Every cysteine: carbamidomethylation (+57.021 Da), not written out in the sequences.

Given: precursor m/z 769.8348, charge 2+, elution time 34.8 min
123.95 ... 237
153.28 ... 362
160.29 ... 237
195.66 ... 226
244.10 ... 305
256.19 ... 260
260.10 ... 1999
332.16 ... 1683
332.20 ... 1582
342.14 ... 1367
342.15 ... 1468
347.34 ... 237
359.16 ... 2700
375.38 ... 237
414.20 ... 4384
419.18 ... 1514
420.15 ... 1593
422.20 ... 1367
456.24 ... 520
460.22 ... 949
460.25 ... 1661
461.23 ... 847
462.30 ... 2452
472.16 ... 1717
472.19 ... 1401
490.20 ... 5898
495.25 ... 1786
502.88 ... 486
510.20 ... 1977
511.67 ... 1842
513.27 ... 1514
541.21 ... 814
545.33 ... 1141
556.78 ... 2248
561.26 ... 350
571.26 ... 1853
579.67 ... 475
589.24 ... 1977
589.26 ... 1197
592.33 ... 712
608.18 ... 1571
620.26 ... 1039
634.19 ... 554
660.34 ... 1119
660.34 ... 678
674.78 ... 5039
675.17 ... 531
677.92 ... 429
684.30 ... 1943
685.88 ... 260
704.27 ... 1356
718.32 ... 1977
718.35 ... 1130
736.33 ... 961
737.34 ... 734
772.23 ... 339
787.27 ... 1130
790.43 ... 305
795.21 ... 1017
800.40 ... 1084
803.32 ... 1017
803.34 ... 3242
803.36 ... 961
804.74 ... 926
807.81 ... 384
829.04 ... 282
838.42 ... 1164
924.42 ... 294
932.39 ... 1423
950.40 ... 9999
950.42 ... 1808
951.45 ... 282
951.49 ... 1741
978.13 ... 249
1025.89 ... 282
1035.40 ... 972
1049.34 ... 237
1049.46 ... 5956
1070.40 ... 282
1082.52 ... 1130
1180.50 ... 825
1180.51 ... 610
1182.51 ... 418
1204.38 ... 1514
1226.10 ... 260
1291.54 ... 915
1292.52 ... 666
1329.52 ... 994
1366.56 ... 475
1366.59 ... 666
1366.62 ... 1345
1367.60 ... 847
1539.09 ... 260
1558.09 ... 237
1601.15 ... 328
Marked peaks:
461.23: y4
704.27: y5 +Y[+79.9663]
803.34: y6 +V
950.40: y7 +F
1049.46: y8 +V
1180.51: y9 +M
1366.59: y11 +GE
359.16: b4
490.20: b5 +M
589.26: b6 +V
736.33: b7 +F
932.39: y7-H2O
1291.54: y10-H2O
1292.52: y10-NH3
674.78: y11-H2O(2+)
472.19: b5-H2O
571.26: b6-H2O
718.32: b7-H2O
589.24: internal-VFVY[+79.9663]
1367.60: y11 13C
Putative peptide: TAGEMVFVY[+79.9663]ENAK - near certain, 99%
Modifications: phosphorylation on Y9
Chemical formula: C65H100N15O24PS
Theoretical neutral mass: 1537.6524 Da
Error: +1.7 ppm
Cleavages seen: 7 of 12
From protein: BTB/POZ domain-containing protein 10 (BTBD10, Q9BSF8)
Position in protein: 145-157
Measured neutral mass: 1537.655 Da
Residues the ladder does not order: T1-A2, G3-E4, E10-K13

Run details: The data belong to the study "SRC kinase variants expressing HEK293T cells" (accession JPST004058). Taxonomy: Homo sapiens. Sample conditions: strain: HEK293T; material: cell lysate; extract: TiO2 phosphopeptide enrichment. Proteolytic enzyme: trypsin.